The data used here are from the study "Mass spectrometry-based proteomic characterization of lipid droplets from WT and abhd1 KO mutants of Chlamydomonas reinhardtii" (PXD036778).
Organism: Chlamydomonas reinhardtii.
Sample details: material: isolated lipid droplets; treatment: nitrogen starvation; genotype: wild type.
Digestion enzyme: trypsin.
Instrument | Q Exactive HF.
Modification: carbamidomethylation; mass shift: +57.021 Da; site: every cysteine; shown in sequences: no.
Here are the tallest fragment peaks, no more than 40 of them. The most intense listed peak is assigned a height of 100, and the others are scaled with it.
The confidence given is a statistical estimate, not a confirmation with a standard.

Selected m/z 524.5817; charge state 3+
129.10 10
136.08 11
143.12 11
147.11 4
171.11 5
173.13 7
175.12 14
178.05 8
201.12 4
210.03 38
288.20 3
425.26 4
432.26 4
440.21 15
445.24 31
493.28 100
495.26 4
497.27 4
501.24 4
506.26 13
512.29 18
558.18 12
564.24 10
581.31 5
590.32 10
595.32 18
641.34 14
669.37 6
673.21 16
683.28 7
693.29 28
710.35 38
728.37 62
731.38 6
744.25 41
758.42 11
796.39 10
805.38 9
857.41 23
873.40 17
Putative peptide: GLLSDDNESESHLR
ID confidence: 99%
Calculated monoisotopic mass: 1570.7223 Da
Explained intensity: 23%
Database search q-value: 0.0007
Protein match: Uncharacterized protein (CHLRE_16g658526v5, A0A2K3CTC6)
Position in protein: 500-513
Precursor neutral mass: 1570.723 Da
Order taken from the database: G1-L2, L3-N7
Marked peaks: 175.12 -> y1 +R, 288.20 -> y2 +L, 425.26 -> y3 +H, 512.29 -> y4 +S, 641.34 -> y5 +E, 728.37 -> y6 +S, 857.41 -> y7 +E, 171.11 -> b2 +GL, 143.12 -> a2